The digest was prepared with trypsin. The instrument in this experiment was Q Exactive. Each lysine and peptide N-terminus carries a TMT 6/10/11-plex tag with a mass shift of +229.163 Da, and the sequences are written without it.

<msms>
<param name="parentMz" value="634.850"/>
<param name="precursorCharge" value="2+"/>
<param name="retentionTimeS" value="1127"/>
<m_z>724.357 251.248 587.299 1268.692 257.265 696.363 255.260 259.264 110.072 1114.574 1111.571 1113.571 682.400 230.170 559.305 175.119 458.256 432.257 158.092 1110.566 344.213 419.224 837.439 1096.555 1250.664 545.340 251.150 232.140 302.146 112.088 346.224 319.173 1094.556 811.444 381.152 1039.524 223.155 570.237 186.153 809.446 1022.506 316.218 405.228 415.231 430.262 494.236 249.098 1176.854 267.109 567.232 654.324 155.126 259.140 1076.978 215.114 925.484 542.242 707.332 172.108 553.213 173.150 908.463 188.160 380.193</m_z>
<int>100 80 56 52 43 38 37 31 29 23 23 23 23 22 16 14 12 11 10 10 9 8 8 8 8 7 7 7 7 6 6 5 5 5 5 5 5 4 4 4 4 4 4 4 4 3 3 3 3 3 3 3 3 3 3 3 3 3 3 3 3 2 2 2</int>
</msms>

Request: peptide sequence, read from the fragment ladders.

For the precursor at m/z 634.850 in charge state 2+, the neutral mass is 1267.685 Da.

y series, reading in from the C-terminus, initial value water plus a proton (19.018):
y1 175.119: +156.101 = R
y2 232.140: +57.021 = G
y3 319.173: +87.033 = S
y4 432.257: +113.084 = L/I
y5 545.340: +113.083 = L/I
y6 682.400: +137.060 = H
y7 811.444: +129.044 = E
y8 925.484: +114.040 = N
Subtract the last y ion from the whole peptide (MH+): 343.21 = N with the terminal +229.16

b series read N-terminus first; origin at a proton (1.007):
b1 344.213: +343.206 = N with the terminal +229.16
b2 458.256: +114.043 = N
b3 587.299: +129.043 = E
b4 724.357: +137.058 = H
b5 837.439: +113.082 = L/I

The spectrum is assigned to NNEHLLSGR, calculated mass 1267.684 Da. The ladders do not distinguish L from I.

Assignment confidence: 99%
Labelled peaks: 175.119 y1; 232.140 y2; 319.173 y3; 432.257 y4; 545.340 y5; 682.400 y6; 811.444 y7; 925.484 y8; 344.213 b1; 458.256 b2; 587.299 b3; 724.357 b4; 837.439 b5; 419.224 b5^2; 158.092 y1-17; 215.114 y2-17; 302.146 y3-17; 415.231 y4-17; 908.463 y8-17; 707.332 b4-17; 316.218 a1; 430.262 a2; 559.305 a3; 696.363 a4; 809.446 a5; 1268.692 precursor; 223.155 internal HL-28; 249.098 internal EH-18; 251.150 internal HL; 267.109 internal EH; 380.193 internal EHL; 381.152 internal NEH; 494.236 internal NEHL; 110.072 imm(H); 112.088 imm(R-17); 230.170 tag ion